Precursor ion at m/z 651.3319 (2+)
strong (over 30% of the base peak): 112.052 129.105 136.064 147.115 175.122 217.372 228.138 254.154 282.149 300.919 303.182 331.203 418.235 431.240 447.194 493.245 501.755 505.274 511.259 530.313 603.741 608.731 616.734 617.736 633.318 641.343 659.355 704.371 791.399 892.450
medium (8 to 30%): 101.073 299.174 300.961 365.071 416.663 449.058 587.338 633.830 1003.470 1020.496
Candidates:
* (-17.03)-QAVQTSAQSSPSK	0.99
Elemental formula: C53H88N16O22 | Calculated monoisotopic mass: 1300.6259 Da | Share of listed intensity explained: 49% | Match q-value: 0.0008 | Protein: Zinc ribbon domain-containing protein (CNY62_00425, A0A1D2K2M3) | Organism: Brochothrix thermosphacta
Peak annotations:
Imm-Q: 101.07
y1-H2O: 129.11
y1: 147.12
int(VQ): 228.14
a3: 254.15
b3: 282.15
int(AVQ): 299.17
y3: 331.20
y4: 418.24
b5-H2O: 493.25
y10-H2O^2: 501.76
y5: 505.27
b5: 511.26
y7: 704.37
y8: 791.40
y9: 892.45
y10-NH3: 1003.47
y10: 1020.50

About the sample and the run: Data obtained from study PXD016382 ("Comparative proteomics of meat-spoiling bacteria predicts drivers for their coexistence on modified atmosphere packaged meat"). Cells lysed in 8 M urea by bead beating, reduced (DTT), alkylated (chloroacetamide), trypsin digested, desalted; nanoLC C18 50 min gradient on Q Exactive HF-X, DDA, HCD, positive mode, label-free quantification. The proteins underwent trypsin digestion. How were the spectra acquired? On Q Exactive HF-X, using HCD.